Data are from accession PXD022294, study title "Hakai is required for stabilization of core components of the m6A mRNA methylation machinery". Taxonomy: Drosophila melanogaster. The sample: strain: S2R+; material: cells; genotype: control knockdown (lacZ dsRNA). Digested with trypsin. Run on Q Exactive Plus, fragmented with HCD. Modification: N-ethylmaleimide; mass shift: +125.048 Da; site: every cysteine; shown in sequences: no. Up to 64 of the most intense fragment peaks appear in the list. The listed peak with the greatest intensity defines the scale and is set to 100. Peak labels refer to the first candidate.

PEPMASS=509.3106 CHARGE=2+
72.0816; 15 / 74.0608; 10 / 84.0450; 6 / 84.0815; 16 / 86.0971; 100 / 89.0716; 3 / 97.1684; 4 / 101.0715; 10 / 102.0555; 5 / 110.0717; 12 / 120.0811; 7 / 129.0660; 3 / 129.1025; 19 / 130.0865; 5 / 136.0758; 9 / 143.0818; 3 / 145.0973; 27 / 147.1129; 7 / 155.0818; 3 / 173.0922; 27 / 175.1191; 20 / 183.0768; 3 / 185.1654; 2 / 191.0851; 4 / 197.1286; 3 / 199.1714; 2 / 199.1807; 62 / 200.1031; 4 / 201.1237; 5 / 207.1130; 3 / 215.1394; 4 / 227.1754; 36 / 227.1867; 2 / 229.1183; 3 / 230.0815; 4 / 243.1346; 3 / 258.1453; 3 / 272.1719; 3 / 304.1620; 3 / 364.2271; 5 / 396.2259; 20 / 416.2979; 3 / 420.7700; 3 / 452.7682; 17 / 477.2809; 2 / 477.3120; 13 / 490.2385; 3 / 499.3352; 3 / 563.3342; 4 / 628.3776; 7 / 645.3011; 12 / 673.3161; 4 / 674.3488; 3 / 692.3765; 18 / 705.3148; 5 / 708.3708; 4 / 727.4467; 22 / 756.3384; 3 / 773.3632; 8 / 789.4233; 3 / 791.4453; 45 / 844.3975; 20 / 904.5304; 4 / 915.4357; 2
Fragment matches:
- 72.0816: V immonium
- 84.0450: E-H2O immonium
- 84.0815: K-NH3 immonium
- 86.0971: L/I immonium
- 102.0555: E immonium
- 175.1191: y1
- 199.1807: a2
- 201.1237: int(VE-CO)
- 227.1754: b2
- 229.1183: int(VE)
- 364.2271: y6-CH4SO^2
- 396.2259: y6^2
- 416.2979: y3
- 420.7700: y7-CH4SO^2
- 452.7682: y7^2
- 477.3120: precursor-CH4SO^2
- 499.3352: y4-CH4SO
- 563.3342: y4
- 628.3776: y5-CH4SO
- 692.3765: y5
- 727.4467: y6-CH4SO
- 791.4453: y6
- 904.5304: y7
ID: IIVEM[Oxidation]IKR
Assignment confidence: high
Also possible: n/a
Mods: oxidation on M5
Formula: C45H84N12O12S
Monoisotopic mass: 1016.6052 Da
Taxon: Drosophila melanogaster
Measured neutral mass: 1016.607 Da